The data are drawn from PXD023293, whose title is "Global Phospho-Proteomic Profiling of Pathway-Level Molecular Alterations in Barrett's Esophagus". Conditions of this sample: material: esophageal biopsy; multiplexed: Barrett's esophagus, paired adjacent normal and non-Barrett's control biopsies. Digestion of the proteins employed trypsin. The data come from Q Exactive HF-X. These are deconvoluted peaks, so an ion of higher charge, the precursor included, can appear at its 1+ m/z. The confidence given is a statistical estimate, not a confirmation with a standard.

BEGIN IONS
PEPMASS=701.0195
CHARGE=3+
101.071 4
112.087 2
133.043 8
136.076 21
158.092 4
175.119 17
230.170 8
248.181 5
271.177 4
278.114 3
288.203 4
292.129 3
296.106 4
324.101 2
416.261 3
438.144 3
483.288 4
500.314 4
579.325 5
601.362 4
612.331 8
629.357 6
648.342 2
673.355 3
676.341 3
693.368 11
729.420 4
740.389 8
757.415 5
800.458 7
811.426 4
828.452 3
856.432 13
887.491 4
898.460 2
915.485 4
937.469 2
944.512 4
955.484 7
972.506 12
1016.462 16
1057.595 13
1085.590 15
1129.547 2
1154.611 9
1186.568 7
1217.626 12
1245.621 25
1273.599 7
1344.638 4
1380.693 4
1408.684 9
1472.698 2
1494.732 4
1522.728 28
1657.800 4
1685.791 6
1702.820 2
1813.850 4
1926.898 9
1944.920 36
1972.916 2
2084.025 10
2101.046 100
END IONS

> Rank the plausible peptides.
{"(tmt)-NREQASGLC(cam)YNYQIR": 0.99}

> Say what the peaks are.
175.119,y1
288.203,y2
416.261,y3
579.325,y4
693.368,y5
856.432,y6
1016.462,y7
1129.547,y8
1186.568,y9
1273.599,y10
1344.638,y11
1472.698,y12
500.314,b2
629.357,b3
757.415,b4
828.452,b5
915.485,b6
972.506,b7
1085.590,b8
1245.621,b9
1408.684,b10
1522.728,b11
1685.791,b12
1813.850,b13
158.092,y1-17
271.177,y2-17
676.341,y5-17
483.288,b2-17
612.331,b3-17
740.389,b4-17
811.426,b5-17
898.460,b6-17
955.484,b7-17
601.362,a3
729.420,a4
800.458,a5
887.491,a6
944.512,a7
1057.595,a8
1217.626,a9
1380.693,a10
1494.732,a11
1657.800,a12
2101.046,p
278.114,internal YN
292.129,internal YQ
296.106,internal C(cam)Y-28
324.101,internal C(cam)Y
438.144,internal C(cam)YN
101.071,imm(Q)
112.087,imm(R-17)
133.043,imm(C(cam))
136.076,imm(Y)
230.170,cleaved tag

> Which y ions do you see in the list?
y1, y2, y3, y4, y5, y6, y7, y8, y9, y10, y11 and y12.

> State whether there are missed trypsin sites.
1, C-terminal to R2.

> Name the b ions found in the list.
b2, b3, b4, b5, b6, b7, b8, b9, b10, b11, b12 and b13.

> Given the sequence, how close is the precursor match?
Compared with the calculated m/z (701.0197), the error amounts to -0.3 ppm.